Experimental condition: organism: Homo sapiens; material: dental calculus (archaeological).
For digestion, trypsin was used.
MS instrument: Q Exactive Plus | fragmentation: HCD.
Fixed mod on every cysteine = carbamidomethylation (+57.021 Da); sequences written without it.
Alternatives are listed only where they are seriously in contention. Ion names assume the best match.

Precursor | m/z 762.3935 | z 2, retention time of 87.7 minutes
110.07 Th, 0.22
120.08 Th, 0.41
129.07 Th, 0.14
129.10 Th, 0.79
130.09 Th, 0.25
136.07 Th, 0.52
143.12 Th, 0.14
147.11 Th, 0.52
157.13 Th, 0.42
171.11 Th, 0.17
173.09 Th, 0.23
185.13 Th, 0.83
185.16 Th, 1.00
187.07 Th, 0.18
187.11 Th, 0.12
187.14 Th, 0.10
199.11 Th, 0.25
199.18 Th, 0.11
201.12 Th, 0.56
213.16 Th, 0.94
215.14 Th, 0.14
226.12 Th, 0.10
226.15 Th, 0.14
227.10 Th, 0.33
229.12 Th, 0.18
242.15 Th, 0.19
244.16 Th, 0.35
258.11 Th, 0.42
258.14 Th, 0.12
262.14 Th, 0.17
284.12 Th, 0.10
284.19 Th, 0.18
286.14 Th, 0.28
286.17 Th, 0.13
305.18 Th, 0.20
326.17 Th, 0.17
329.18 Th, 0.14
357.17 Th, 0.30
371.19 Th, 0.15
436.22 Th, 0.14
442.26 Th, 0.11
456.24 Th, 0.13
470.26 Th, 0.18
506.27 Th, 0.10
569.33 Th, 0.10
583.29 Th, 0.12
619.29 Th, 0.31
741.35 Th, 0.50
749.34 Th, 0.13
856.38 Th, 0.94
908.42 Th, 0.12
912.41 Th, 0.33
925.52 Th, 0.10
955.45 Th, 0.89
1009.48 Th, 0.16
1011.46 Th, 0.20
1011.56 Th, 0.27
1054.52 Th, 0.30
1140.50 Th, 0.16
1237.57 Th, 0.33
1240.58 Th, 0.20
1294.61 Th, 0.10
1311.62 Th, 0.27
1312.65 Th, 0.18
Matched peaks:
- y1 +K, 147.11
- y3 +SA, 305.18
- y4 +M, 436.22
- y5 +F, 583.29
- y7 +GT, 741.35
- y8 +D, 856.38
- y9 +V, 955.45
- y10 +V, 1054.52
- y12 +GE, 1240.58
- y13 +A, 1311.62
- b2 +VL, 213.16
- b3 +A, 284.19
- b5 +GE, 470.26
- b6 +V, 569.33
- y1-H2O, 129.10
- y1-NH3, 130.09
- y2-NH3, 201.12
- a2, 185.16
- a5, 442.26
- internal AG, 129.07
- internal LA-CO, 157.13
- internal LA, 185.13
- internal GE, 187.07
- internal EV, 229.12
- internal LAG, 242.15
- internal AGE, 258.11
- internal GEV, 286.14
- internal AGEV, 357.17
- internal LAGE, 371.19
- Imm-F, 120.08
Ranked matches:
1. VLAGEVVDGTFMSAK [near certain, 99%]
PTMs: none | Theoretical neutral mass: 1522.7701 Da | Backbone bonds with an ion: 10 of 14 | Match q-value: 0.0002 | Residues the ladder does not order: V1-L2, G4-E5, G9-T10, S13-A14